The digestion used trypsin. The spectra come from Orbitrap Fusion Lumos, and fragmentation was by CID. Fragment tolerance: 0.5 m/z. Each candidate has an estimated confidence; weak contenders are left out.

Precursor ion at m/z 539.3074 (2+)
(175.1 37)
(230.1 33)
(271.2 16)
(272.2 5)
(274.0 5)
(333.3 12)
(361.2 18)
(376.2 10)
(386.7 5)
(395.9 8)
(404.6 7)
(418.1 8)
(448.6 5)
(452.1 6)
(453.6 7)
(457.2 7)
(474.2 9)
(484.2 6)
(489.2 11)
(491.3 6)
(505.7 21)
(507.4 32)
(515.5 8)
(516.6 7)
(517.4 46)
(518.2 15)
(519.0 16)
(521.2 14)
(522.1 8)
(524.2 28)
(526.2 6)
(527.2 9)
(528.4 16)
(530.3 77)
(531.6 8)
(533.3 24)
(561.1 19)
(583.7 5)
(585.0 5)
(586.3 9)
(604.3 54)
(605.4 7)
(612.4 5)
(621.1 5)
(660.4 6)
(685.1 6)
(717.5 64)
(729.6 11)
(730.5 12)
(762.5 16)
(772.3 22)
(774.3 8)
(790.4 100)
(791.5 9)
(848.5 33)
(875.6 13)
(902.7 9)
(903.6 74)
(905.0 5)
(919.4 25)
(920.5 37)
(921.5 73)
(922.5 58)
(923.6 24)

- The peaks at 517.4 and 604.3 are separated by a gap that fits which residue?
  gap=86.9; residue=serine (S); residue mass=87.0

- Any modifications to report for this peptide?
  Affirmative: a TMT 6/10/11-plex tag on the N-terminus.

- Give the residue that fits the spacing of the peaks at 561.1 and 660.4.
  A difference of 99.3 is observed; it matches valine (V), residue mass 99.1.

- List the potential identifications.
  (tmt)-MGVSWIR (99%)

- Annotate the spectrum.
  175.1 y_1, 474.2 y_3, 561.1 y_4, 660.4 y_5, 717.5 y_6, 361.2 b_1, 418.1 b_2, 517.4 b_3, 604.3 b_4, 790.4 b_5, 903.6 b_6, 271.2 y_2-NH3, 457.2 y_3-NH3, 586.3 b_4-H2O, 772.3 b_5-H2O, 333.3 a_1, 489.2 a_3, 530.3 parent-H2O++, 518.2 b_3 isotope, 605.4 b_4 isotope, 791.5 b_5 isotope

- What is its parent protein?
  Immunoglobulin heavy variable 2-26 (IGHV2-26, A0A0B4J1V2), residues 53 to 59.

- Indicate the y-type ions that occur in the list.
  y1, y3, y4, y5 and y6.